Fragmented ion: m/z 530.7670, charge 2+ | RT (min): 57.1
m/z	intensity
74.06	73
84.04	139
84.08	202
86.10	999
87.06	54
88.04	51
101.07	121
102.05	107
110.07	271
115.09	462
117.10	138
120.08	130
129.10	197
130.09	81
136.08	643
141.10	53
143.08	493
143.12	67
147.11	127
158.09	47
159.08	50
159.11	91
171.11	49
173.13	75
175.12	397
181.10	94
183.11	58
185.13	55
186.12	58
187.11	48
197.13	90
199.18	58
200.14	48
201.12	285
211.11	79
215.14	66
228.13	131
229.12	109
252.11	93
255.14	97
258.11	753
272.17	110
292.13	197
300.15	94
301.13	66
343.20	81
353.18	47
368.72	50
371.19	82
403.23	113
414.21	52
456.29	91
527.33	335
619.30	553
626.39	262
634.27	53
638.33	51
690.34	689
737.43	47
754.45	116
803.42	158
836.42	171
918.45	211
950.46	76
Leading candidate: AADLASELDR [0.99]
Molecular formula: C43H73N13O18
Calculated mass: 1059.5197 Da
Explained intensity: 55%
Backbone bonds with an ion: 6 of 9
Protein match: Envoplakin-like (LOC115575925, A0A671U1W8)
Organism: Sparus aurata
Measured neutral mass: 1059.519 Da
Residues the ladder does not order: S6-E7, L8-D9
Peak assignments: 84.04 imm(E-H2O), 86.10 imm(L/I), 88.04 imm(D), 102.05 imm(E), 115.09 a2, 143.08 b2, 158.09 y1-NH3, 159.08 internal AS, 175.12 y1, 185.13 internal LA, 201.12 internal DL-CO, 229.12 internal DL, 258.11 b3, 300.15 internal ADL, 343.20 a4, 353.18 b4-H2O, 371.19 b4, 403.23 y3, 619.30 y5, 690.34 y6, 803.42 y7, 918.45 y8
Another precursor seems to contribute: AAYQVAALPR (2+), giving 272.17 y2, 456.29 y4, 527.33 y5, 626.39 y6, 754.45 y7

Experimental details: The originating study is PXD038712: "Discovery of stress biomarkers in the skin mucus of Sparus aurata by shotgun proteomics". The sample originates from Sparus aurata. Sample details: material: skin mucus; treatment: repeated net-handling. Peptides were generated by digestion with trypsin. The spectra were recorded on Q Exactive.